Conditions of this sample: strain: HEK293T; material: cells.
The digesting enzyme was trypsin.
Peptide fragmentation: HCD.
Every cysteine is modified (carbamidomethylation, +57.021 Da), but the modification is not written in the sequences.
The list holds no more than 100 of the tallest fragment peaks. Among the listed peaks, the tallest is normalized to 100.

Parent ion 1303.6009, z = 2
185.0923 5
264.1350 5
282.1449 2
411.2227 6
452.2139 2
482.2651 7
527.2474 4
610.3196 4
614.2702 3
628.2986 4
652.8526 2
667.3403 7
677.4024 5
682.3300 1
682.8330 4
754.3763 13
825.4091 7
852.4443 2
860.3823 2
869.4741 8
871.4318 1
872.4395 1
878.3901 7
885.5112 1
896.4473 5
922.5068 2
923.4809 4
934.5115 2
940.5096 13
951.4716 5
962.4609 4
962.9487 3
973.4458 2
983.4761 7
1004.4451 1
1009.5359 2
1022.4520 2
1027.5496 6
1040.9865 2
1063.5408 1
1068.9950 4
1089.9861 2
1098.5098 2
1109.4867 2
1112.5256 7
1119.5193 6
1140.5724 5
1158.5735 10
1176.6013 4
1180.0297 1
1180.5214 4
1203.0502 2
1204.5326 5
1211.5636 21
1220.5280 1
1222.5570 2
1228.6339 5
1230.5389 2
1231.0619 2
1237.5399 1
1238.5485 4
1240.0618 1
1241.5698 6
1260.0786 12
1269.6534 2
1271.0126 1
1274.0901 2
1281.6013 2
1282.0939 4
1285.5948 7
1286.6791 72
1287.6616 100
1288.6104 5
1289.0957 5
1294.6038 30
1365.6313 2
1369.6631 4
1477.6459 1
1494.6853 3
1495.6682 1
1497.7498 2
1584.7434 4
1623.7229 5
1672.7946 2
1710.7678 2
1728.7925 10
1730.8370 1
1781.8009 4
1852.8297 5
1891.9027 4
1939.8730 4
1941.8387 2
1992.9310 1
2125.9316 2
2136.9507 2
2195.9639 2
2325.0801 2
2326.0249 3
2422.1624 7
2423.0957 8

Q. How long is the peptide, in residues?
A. The peptide is 27 residues long.

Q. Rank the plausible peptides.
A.
1) SPPSTGSTYGSSQKEESAASGGAAYTK (high)

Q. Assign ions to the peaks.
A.
- 185.0923: b2
- 264.1350: b3-H2O
- 282.1449: b3
- 411.2227: y3
- 452.2139: b5-H2O
- 482.2651: y4
- 527.2474: b6
- 610.3196: y6
- 614.2702: b7
- 667.3403: y7
- 754.3763: y8
- 825.4091: y9
- 860.3823: b9-H2O
- 878.3901: b9
- 896.4473: y10
- 983.4761: y11
- 1004.4451: b11-H2O
- 1022.4520: b11
- 1068.9950: y22 2+
- 1089.9861: b24-NH3 2+
- 1098.5098: b24 2+
- 1109.4867: b12
- 1112.5256: y12
- 1119.5193: y23 2+
- 1180.0297: b25 2+
- 1203.0502: y25-NH3 2+
- 1211.5636: y25 2+
- 1220.5280: b13-NH3
- 1230.5389: b26 2+
- 1237.5399: b13
- 1241.5698: y13
- 1260.0786: y26 2+
- 1294.6038: precursor-H2O 2+
- 1365.6313: b14
- 1369.6631: y14
- 1477.6459: b15-NH3
- 1494.6853: b15
- 1584.7434: y16
- 1623.7229: b16
- 1710.7678: b17
- 1728.7925: y18
- 1781.8009: b18
- 1852.8297: b19
- 1891.9027: y19
- 1939.8730: b20
- 1992.9310: y20
- 2136.9507: y22
- 2195.9639: b24
- 2325.0801: y24

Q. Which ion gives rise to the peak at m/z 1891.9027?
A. What appears at m/z 1891.9027 is y19, namely the last 19 residues (YGSSQKEESAASGGAAYTK), charge 1+.

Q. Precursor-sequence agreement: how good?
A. The computed m/z is 1303.5963; the error is therefore +3.6 ppm.